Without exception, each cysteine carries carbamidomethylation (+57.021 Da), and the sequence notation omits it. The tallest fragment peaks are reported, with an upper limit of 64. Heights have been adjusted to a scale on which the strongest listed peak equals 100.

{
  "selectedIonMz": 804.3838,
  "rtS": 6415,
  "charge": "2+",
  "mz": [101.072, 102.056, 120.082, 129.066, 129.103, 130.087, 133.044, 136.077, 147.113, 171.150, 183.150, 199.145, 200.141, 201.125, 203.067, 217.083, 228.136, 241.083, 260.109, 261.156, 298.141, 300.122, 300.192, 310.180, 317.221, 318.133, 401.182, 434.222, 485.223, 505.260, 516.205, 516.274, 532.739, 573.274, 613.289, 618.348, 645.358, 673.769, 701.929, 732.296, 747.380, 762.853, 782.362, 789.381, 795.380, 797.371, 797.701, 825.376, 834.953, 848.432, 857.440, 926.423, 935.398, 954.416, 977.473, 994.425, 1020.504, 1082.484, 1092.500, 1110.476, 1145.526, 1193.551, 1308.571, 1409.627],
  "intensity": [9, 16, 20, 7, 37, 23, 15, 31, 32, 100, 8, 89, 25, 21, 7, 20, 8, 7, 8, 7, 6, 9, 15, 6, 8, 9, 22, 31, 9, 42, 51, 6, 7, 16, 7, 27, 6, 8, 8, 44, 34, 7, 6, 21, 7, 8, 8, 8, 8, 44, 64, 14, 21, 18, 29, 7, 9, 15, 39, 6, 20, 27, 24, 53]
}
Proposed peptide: VVTDTDETELARQM [99%]
Formula: C65H110N18O27S
Calculated mass: 1606.7509 Da
Bonds covered: 10 of 13
Observed mass: 1606.753 Da
Marked peaks: 434.22 is y3 +RQM, 505.26 is y4 +A, 618.35 is y5 +L, 747.38 is y6 +E, 848.43 is y7 +T, 977.47 is y8 +E, 1092.50 is y9 +D, 1193.55 is y10 +T, 1308.57 is y11 +D, 1409.63 is y12 +T, 199.15 is b2 +VV, 300.19 is b3 +T, 516.27 is b5 +DT, 260.11 is y2-H2O, 613.29 is b6-H2O, 171.15 is a2, 795.38 is precursor-H2O++, 201.13 is int(VT), 217.08 is int(TD), 300.12 is int(TDT-H2O), 318.13 is int(TDT), 101.07 is Q immonium, 102.06 is E immonium

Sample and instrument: The origin of the sample is Homo sapiens. The sample: material: colorectal tissue, microdissected cells (FFPE); clinical group: adenoma. MS/MS fragmentation: HCD.